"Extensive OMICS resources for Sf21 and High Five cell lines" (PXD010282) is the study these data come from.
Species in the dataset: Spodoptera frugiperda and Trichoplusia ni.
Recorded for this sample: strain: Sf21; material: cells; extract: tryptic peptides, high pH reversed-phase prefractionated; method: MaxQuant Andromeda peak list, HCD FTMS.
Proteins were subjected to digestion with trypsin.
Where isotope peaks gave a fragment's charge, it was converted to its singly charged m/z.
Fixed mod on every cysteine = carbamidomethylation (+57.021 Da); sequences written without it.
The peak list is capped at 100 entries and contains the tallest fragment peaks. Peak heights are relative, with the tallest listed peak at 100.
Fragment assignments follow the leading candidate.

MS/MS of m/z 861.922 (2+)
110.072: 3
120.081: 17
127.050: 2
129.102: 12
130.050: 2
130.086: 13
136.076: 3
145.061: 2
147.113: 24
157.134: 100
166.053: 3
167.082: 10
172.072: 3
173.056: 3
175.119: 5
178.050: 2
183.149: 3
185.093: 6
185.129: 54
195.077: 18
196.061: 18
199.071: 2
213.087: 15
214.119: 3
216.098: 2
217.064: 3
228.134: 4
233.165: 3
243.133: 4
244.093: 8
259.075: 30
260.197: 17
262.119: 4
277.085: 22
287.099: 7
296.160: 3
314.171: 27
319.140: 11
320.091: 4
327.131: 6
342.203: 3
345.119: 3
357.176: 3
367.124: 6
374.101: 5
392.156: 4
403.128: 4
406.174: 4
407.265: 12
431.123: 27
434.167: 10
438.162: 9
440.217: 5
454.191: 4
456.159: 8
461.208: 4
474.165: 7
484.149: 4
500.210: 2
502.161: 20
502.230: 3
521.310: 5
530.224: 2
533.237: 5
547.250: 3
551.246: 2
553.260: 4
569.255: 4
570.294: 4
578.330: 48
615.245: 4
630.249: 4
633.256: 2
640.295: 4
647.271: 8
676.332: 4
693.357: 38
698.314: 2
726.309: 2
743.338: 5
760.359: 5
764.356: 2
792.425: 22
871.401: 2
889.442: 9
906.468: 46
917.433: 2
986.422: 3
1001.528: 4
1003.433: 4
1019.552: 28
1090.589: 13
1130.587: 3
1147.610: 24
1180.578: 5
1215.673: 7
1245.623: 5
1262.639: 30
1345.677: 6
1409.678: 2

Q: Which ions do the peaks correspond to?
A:
- 120.081: F immonium
- 129.102: y1-H2O
- 130.086: y1-NH3
- 145.061: internal-N[Deamidated]G-CO
- 147.113: y1
- 157.134: a2
- 172.072: internal-GN
- 173.056: internal-N[Deamidated]G
- 185.129: b2
- 214.119: internal-NV
- 228.134: internal-LN
- 243.133: internal-IE
- 244.093: internal-N[Deamidated]GA
- 259.075: internal-EM[Oxidation]-H2O
- 260.197: y2
- 262.119: internal-NF
- 277.085: internal-EM[Oxidation]
- 287.099: internal-DGN
- 296.160: b3-H2O
- 314.171: b3
- 319.140: internal-GNF
- 320.091: internal-M[Oxidation]N[Deamidated]G
- 357.176: internal-N[Deamidated]GAL
- 407.265: y3
- 434.167: internal-DGNF
- 461.208: b4
- 521.310: y4
- 569.255: b6-CH4SO
- 578.330: y5
- 615.245: b6-H2O
- 633.256: b6
- 640.295: b7-CH4SO
- 676.332: y6-NH3
- 693.357: y6
- 792.425: y7
- 889.442: y8-NH3
- 906.468: y8
- 1019.552: y9
- 1090.589: y10
- 1130.587: y11-NH3
- 1147.610: y11
- 1245.623: y12-NH3
- 1262.639: y12
- 1345.677: y13-CH4SO
- 1409.678: y13

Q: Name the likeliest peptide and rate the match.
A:
1. AIEM[Oxidation]N[Deamidated]GALNVDGNFIK, confident

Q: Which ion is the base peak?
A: m/z 157.134 is due to a2, that is, the first 2 residues (AI), charge 1+, minus CO.

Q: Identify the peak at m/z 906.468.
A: At m/z 906.468 the ion is y8, which denotes the last 8 residues (NVDGNFIK), charge 1+.